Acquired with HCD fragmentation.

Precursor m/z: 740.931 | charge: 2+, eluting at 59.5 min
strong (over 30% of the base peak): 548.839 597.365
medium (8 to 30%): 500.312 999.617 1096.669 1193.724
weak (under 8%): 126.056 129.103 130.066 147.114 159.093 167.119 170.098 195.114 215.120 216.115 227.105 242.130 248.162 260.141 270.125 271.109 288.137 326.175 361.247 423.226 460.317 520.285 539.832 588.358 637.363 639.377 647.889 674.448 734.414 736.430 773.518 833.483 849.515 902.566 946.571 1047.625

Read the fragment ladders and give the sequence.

Neutral mass 1479.847 Da (precursor m/z 740.931, 2+).

y ions: C-terminus first, starting mass water plus a proton (19.018):
y1 147.114: +128.096 = K
y2 248.162: +101.048 = T
y3 361.247: +113.085 = L/I
y4 460.317: +99.070 = V
y6 674.448: +214.131 = maybe L/I + T; order not shown
y7 773.518: +99.070 = V
y8 902.566: +129.048 = E
y9 999.617: +97.051 = P
y10 1096.669: +97.052 = P
y11 1193.724: +97.055 = P
The last y ion falls 287.13 short of MH+, which corresponds to maybe M + R, or T + W; order not shown

Result: [287.13]PPPEV[214.131]VLTK, incomplete where a mass is shown. Read L as L or I.

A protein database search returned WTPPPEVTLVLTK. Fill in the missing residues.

WT weighs 287.127, for the gap of 287.13.
TL weighs 214.132, for the gap of 214.131.
The whole peptide comes to 1479.834 Da, against 1479.847 measured.

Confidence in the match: 99%
Ions assigned: 129.103 y1-H2O+, 147.114 y1+, 159.093 Imm-W, 167.119 internal-PP-CO, 195.114 internal-PP, 227.105 internal-PE, 248.162 y2+, 260.141 a2+, 270.125 b2-H2O+, 288.137 b2+, 326.175 internal-PEV, 361.247 y3+, 423.226 internal-PPEV, 460.317 y4+, 500.312 y9++, 520.285 internal-PPPEV, 539.832 y10-H2O++, 548.839 y10++, 588.358 y11-H2O++, 597.365 y11++, 637.363 internal-PPEVTL, 639.377 y12-NH3++, 647.889 y12++, 674.448 y6+, 773.518 y7+, 902.566 y8+, 999.617 y9+, 1096.669 y10+, 1193.724 y11+